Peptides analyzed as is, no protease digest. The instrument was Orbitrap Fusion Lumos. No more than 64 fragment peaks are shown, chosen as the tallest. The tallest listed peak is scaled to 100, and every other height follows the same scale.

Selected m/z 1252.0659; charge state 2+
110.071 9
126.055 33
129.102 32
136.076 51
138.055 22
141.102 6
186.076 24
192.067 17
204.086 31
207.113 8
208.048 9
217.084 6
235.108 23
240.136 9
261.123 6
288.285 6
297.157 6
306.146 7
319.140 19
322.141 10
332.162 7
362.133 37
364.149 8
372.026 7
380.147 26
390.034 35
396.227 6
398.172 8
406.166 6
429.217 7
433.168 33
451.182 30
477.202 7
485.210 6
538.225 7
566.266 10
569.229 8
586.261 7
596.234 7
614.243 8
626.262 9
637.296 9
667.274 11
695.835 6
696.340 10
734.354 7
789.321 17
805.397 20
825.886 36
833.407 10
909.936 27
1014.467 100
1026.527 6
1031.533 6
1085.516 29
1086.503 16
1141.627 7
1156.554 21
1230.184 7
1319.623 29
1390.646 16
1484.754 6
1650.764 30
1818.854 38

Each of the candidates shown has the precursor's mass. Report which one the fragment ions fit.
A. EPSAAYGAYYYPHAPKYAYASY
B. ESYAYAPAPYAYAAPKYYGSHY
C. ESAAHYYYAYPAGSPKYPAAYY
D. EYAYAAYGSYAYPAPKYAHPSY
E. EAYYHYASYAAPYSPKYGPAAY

The answer is B, ESYAYAPAPYAYAAPKYYGSHY. Looking at matched b and y ions, we get 0 for A, 18 for B, 1 for C, 1 for D and 1 for E.

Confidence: secure
Peak identities:
H immonium: 110.071
Y immonium: 136.076
internal-YA-CO: 207.113
b2+: 217.084
internal-YA: 235.108
internal-APA: 240.136
internal-PY: 261.123
internal-AYA: 306.146
y2+: 319.140
internal-SYA: 322.141
internal-YAP: 332.162
b3-H2O+: 362.133
b3+: 380.147
internal-YAY: 398.172
y3+: 406.166
internal-PAPY: 429.217
b4-H2O+: 433.168
b4+: 451.182
internal-PYAYA: 566.266
b5-H2O+: 596.234
b5+: 614.243
y5+: 626.262
internal-PYAYAA: 637.296
b6-H2O+: 667.274
y12++: 695.835
internal-PKYYGS: 696.340
y6+: 789.321
y14++: 825.886
y16++: 909.936
y8+: 1014.467
y9+: 1085.516
y10+: 1156.554
y11+: 1319.623
y12+: 1390.646
y14+: 1650.764
y16+: 1818.854